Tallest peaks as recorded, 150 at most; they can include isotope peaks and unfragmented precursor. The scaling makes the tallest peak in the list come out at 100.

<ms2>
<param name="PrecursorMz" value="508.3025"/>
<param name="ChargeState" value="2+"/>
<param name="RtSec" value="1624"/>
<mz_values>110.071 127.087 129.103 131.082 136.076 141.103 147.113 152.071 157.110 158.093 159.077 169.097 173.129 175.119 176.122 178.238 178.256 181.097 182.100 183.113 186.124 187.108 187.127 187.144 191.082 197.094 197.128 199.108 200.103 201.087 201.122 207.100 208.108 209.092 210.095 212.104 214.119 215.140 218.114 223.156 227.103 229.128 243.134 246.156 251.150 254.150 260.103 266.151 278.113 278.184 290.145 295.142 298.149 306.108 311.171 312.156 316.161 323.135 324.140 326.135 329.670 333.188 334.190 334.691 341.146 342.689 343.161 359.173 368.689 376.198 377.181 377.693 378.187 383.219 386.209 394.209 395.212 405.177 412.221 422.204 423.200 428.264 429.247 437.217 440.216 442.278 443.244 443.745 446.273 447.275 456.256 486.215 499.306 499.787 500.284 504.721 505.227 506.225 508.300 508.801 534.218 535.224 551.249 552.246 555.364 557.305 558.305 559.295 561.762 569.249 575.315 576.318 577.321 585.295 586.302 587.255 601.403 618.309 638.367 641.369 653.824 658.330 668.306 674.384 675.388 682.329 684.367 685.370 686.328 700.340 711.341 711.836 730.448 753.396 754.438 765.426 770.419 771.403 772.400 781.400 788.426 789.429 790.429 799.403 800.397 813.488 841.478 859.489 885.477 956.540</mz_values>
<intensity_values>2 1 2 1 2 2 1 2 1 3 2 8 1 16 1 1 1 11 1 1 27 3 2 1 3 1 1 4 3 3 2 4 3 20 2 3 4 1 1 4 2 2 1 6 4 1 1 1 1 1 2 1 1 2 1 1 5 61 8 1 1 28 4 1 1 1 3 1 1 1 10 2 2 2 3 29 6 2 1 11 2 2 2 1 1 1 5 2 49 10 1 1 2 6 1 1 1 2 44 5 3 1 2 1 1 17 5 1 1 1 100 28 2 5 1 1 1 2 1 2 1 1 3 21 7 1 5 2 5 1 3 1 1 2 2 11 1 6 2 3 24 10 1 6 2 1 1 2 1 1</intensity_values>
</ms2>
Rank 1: REELLLSR - 0.80
Precursor neutral mass: 1014.590 Da
What each peak is: prec^2 = 508.300, y(1) = 175.119, prec-NH3^2 = 499.787, prec^2 iso1 = 508.801, y(1)-NH3 = 158.093, b(5) = 641.369, y(7) = 859.489, y(6) = 730.448, b(7) = 841.478, y(5) = 601.403, y(1) iso1 = 176.122, prec-NH3^2 iso1 = 500.284, y(1)-H2O = 157.110, a(7) = 813.488
Probable co-eluting peptide: EPNVELSAR, 2+, precursor 507.76. Ions: b(2) = 227.103, y(2) = 246.156, y(3) = 333.188, b(3) = 341.146, b(4) = 440.216, y(4) = 446.273, y(5) = 575.315, y(6) = 674.384, y(7) = 788.426, y(8) = 885.477

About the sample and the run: Derived from Moorella thermoacetica ATCC 39073. Sample conditions: strain: ATCC 39073. The enzyme used for digestion was trypsin. Run on Orbitrap Fusion Lumos, fragmented with HCD.